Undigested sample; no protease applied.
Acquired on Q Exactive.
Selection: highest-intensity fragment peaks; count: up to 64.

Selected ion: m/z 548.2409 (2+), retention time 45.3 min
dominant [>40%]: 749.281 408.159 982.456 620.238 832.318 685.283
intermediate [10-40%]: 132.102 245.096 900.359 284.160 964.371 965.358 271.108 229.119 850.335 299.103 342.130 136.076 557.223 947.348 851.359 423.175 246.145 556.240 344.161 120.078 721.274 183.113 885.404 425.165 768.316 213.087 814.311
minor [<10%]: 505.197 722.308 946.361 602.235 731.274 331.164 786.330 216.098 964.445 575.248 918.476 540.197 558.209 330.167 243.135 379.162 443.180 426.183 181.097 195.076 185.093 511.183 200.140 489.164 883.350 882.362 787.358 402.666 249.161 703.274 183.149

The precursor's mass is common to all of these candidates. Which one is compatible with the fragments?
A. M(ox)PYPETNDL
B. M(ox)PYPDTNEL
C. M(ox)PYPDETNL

Chosen: C (M(ox)PYPDETNL).

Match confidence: 0.95
Annotated peaks:
749.281	b6
408.159	b3
620.238	b5
832.318	b7-H2O
685.283	b6-CH4SO
132.102	y1
245.096	b2
964.371	b8
229.119	y2-NH3
850.335	b7
342.130	internal PDE
136.076	imm. Y
557.223	internal PDETN
947.348	b8-NH3
246.145	y2
556.240	b5-CH4SO
344.161	b3-CH4SO
213.087	internal PD
946.361	b8-H2O
731.274	b6-H2O
786.330	b7-CH4SO
216.098	internal TN
330.167	y3-NH3
443.180	internal PDET
181.097	b2-CH4SO
185.093	internal PD-CO